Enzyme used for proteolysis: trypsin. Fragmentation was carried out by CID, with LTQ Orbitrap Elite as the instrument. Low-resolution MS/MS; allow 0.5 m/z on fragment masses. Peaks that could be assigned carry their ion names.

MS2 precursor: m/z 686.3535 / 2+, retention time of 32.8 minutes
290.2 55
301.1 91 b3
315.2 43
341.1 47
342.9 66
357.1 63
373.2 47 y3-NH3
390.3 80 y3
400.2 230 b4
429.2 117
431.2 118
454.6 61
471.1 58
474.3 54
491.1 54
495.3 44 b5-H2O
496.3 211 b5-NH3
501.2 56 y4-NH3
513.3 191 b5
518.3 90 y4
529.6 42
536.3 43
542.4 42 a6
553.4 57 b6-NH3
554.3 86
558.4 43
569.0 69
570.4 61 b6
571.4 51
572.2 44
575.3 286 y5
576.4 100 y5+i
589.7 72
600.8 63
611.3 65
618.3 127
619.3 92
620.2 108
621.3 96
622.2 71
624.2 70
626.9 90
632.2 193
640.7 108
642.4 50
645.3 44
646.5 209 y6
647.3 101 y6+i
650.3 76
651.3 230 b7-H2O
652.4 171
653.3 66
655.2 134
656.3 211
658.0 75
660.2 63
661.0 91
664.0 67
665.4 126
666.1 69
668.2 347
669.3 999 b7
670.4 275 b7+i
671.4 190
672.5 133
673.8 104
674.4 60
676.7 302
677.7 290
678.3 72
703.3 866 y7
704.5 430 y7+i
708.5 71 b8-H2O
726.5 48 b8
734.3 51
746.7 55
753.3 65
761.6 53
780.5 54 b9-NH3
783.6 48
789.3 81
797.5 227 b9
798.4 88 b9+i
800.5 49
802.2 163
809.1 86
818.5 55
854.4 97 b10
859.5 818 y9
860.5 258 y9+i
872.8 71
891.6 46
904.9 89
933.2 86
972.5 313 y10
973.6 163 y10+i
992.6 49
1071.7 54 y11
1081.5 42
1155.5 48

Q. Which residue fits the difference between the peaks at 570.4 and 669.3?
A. That is a gap of 98.9, so it matches valine (V) (residue mass 99.1).

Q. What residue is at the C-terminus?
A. It is arginine (R).

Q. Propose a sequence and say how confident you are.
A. DGQVIGVGAGQQSR
Conf.: very high

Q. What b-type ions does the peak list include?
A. b3, b4, b5, b6, b7, b8, b9 and b10.